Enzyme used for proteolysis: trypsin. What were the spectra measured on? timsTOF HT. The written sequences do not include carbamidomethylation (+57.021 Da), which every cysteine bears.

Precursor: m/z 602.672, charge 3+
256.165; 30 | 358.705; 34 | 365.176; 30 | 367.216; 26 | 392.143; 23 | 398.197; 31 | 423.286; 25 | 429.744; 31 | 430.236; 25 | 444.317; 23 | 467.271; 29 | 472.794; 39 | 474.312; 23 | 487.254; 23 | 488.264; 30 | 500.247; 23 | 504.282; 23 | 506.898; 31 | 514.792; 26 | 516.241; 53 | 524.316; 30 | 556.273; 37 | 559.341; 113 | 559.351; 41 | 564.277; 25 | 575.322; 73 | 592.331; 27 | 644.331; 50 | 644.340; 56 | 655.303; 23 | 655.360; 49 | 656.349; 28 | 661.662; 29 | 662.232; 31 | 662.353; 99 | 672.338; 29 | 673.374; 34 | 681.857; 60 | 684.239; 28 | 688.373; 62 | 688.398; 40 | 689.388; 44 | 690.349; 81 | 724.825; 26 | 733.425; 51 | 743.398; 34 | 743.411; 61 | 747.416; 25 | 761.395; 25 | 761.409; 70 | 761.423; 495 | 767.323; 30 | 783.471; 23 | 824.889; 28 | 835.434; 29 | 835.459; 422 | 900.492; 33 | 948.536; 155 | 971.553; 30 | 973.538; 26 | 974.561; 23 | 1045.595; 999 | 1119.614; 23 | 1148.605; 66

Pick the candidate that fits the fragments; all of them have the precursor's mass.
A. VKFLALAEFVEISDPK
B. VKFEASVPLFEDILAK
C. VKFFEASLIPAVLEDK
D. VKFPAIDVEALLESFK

VKFEASVPLFEDILAK, listed as B.

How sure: 99%
Ion assignments: 1045.595 y9, 761.423 b7, 835.459 y7, 948.536 y8, 559.341 y5, 662.353 b6, 575.322 b5, 743.411 b7-H2O, 681.857 b12++, 644.340 b6-H2O, 733.425 a7, 688.398 y6, 429.744 b8++, 971.553 b9, 514.792 y9-NH3++, 444.317 y4, 487.254 b4-NH3, 504.282 b4